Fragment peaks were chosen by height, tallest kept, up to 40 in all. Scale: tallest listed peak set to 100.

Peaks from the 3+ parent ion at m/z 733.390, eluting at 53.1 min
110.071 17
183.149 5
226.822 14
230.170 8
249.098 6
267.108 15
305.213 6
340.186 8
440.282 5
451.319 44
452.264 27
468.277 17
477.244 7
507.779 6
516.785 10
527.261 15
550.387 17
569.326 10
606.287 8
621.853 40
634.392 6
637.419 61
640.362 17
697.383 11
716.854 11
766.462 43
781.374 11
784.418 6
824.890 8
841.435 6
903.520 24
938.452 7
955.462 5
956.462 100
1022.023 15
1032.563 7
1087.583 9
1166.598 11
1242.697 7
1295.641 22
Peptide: (+304.21)-YTAGSGDPLEHESVK(+304.21) (prob. 99%)
Elemental formula: C84[13C]14H154N20[15N]4O32
Calculated monoisotopic mass: 2197.1512 Da
Cleavages seen: 13 of 14
Matched peaks:
H immonium: 110.071
internal EH-H2O: 249.098
internal EH: 267.108
tag ion: 305.213
internal PLE: 340.186
a1: 440.282
y1: 451.319
y5++: 452.264
b1: 468.277
internal PLEH: 477.244
y6-H2O++: 507.779
y6++: 516.785
y2: 550.387
b2: 569.326
internal PLEHE: 606.287
y8++: 621.853
y3: 637.419
b3: 640.362
b4: 697.383
b11++: 716.854
y4: 766.462
b12++: 781.374
b5: 784.418
b13++: 824.890
b6: 841.435
y5: 903.520
b7-H2O: 938.452
b7: 956.462
y6: 1032.563
b9: 1166.598
y8: 1242.697
b10: 1295.641

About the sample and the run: The proteins underwent trypsin digestion. The spectra were recorded on Orbitrap Fusion Lumos.